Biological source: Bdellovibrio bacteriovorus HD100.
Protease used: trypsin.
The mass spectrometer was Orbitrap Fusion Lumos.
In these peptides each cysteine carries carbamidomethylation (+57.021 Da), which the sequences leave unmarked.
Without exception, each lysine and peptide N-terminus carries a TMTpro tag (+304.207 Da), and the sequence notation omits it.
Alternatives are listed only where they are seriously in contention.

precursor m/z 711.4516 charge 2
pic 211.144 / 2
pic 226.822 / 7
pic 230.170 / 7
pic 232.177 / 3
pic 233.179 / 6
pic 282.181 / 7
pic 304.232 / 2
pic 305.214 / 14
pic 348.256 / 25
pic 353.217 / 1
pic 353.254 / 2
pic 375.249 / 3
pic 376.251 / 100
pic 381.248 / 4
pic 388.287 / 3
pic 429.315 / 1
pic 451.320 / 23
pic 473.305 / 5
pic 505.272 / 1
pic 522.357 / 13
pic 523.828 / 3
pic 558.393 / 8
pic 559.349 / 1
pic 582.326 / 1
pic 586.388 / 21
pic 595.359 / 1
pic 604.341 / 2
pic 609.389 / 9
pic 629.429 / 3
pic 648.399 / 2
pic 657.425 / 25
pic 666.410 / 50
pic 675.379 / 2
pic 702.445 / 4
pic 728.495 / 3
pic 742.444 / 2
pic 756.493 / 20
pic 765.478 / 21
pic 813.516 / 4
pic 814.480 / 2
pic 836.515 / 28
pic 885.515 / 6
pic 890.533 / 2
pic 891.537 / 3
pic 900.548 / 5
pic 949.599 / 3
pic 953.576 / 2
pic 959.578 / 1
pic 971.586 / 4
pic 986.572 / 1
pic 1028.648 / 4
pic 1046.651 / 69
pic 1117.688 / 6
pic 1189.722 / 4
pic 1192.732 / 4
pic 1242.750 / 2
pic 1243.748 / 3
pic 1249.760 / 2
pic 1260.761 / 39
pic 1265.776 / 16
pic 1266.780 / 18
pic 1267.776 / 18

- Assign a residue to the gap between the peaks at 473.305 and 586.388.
  With a residue mass of 113.084, leucine or isoleucine (L/I) matches the gap of 113.083.

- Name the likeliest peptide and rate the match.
  APIAVGSAK - very strong

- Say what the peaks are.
  211.144 internal-PI
282.181 internal-PIA
305.214 intact tag
348.256 a1
376.251 b1
381.248 internal-PIAV
451.320 y1
473.305 b2
522.357 y2
523.828 y8^2+
558.393 a3
586.388 b3
609.389 y3
629.429 a4
648.399 y4-H2O
657.425 b4
666.410 y4
702.445 precursor-H2O^2+
728.495 a5
756.493 b5
765.478 y5
813.516 b6
836.515 y6
900.548 b7
949.599 y7
953.576 b8-H2O
971.586 b8
1028.648 y8-H2O
1046.651 y8

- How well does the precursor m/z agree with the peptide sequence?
  With a calculated m/z of 711.4522, the error comes to -0.9 ppm.